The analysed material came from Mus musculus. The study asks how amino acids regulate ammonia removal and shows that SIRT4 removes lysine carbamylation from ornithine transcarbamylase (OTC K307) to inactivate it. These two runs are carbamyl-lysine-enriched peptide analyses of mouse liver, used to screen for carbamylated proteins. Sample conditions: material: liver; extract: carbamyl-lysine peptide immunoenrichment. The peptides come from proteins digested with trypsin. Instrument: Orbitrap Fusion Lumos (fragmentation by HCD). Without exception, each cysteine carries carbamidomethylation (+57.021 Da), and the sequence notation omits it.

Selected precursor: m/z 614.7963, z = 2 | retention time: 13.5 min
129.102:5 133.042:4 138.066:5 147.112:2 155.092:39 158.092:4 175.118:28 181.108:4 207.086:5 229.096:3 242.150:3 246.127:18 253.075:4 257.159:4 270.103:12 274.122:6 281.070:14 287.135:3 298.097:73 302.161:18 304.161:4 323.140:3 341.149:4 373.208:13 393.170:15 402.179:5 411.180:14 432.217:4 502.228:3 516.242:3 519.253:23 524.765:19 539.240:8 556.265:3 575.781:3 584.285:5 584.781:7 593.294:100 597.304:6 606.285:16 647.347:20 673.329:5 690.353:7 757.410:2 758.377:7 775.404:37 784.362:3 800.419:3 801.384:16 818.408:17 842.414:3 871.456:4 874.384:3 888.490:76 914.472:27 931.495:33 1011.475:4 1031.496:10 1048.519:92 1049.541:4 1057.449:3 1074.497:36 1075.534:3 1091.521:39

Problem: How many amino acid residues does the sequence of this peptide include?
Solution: 9 residues long.

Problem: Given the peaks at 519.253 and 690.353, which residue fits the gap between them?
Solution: The two peaks differ by 171.100; this matches lysine (K) with carbamylation, residue mass 171.101.

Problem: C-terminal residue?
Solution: Arginine, R.

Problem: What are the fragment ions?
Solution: 175.118 -> y1; 304.161 -> y2; 432.217 -> y3; 519.253 -> y4; 690.353 -> y5; 818.408 -> y6; 931.495 -> y7; 1091.521 -> y8; 298.097 -> b2; 411.180 -> b3; 539.240 -> b4; 158.092 -> y1-NH3; 287.135 -> y2-NH3; 502.228 -> y4-NH3; 673.329 -> y5-NH3; 801.384 -> y6-NH3; 914.472 -> y7-NH3; 1074.497 -> y8-NH3; 393.170 -> b3-H2O; 270.103 -> a2; 606.285 -> prec-NH3^2; 242.150 -> internal IQ; 246.127 -> internal CI-CO; 274.122 -> internal CI; 402.179 -> internal CIQ; 516.242 -> internal K[Carbamyl]SQE; 133.042 -> Imm-C(cam)

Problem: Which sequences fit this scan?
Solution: HCIQK[Carbamyl]SQER (0.90)

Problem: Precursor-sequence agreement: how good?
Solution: Referenced to the computed m/z of 614.7962, the error is +0.2 ppm.

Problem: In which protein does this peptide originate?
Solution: Argininosuccinate synthase (Ass1, P16460), residues 336 to 344.